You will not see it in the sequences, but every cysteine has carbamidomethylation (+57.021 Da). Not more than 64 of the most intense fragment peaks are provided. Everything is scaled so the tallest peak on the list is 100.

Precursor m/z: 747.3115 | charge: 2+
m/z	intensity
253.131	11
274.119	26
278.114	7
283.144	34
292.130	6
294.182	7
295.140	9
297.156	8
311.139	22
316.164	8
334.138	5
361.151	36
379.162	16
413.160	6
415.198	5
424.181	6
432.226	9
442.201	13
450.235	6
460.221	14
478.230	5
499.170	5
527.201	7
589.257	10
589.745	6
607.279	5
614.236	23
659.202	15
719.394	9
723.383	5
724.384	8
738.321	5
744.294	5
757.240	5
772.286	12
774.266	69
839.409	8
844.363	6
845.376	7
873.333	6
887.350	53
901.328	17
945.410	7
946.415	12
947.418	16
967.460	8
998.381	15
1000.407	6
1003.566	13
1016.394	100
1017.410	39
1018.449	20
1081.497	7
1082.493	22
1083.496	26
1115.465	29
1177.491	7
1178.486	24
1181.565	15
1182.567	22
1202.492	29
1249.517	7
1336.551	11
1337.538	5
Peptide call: GSFSVEICSNCHP
Match confidence: 0.99
Calculated mass: 1492.6075 Da | Matched intensity: 48% | Backbone bonds with an ion: 9 of 12 | Protein: Large ribosomal subunit protein bL31 (rpmE, Q1D230) | Position in protein: 29-41 | Neutral mass: 1492.608 Da | Specificity: one end was not made by the enzyme
Ions assigned: 253.131 y2; 413.160 y3; 527.201 y4; 614.236 y5; 774.266 y6; 887.350 y7; 1016.394 y8; 1115.465 y9; 1202.492 y10; 292.130 b3; 379.162 b4; 478.230 b5; 607.279 b6; 757.240 y6-NH3; 998.381 y8-H2O; 274.119 b3-H2O; 361.151 b4-H2O; 460.221 b5-H2O; 589.257 b6-H2O; 450.235 a5; 499.170 int SNCH

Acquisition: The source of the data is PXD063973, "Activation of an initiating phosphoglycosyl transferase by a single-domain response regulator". Sample organism: Myxococcus xanthus DK 1622. The proteins underwent trypsin digestion. Fragment spectra were generated by HCD and measured on Orbitrap Exploris 480.